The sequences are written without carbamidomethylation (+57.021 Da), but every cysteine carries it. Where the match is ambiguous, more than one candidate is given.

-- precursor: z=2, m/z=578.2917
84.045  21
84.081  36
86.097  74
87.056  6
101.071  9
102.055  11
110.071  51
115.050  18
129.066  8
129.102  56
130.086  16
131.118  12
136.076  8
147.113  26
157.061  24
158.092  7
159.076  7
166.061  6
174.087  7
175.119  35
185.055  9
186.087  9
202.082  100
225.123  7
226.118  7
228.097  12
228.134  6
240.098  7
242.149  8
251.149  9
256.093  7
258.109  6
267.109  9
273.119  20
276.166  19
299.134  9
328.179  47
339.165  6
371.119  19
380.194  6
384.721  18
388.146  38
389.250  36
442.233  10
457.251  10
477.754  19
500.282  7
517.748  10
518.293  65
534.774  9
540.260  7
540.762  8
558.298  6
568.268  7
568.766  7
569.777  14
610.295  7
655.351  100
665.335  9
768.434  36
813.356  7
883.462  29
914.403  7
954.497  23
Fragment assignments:
84.05: imm E-18
86.10: imm L/I
87.06: imm N
102.06: imm E
110.07: imm H
158.09: y1-17
174.09: a2
175.12: y1
185.06: b2-17
186.09: NA internal
202.08: b2
251.15: IH internal
256.09: b3-17
267.11: HE internal
273.12: b3
276.17: y2
328.18: y5^2
371.12: b4-17
380.19: IHE internal
384.72: y6^2
388.15: b4
389.25: y3
442.23: y7^2
477.75: y8^2
500.28: y4-18
518.29: y4
534.77: y9^2
569.78: p-17^2
655.35: y5
768.43: y6
883.46: y7
954.50: y8
Proposed peptide: SNADIHEITR (confident, 99%)
PTMs: none
Formula: C47H78N16O18
Theoretical neutral mass: 1154.5680 Da
Precursor error: +0.7 ppm
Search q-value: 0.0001
From protein: Annexin (LOC115571266, A0A671XDR7)
Taxon: Sparus aurata
Neutral mass: 1154.569 Da
Residues the ladder does not order: none

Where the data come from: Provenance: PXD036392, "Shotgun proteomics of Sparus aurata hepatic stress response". Organism(s): Sparus aurata. Conditions of this sample: material: liver; trial: overcrowding; time: 54 days. The protease used was trypsin. Instrument used: Q Exactive.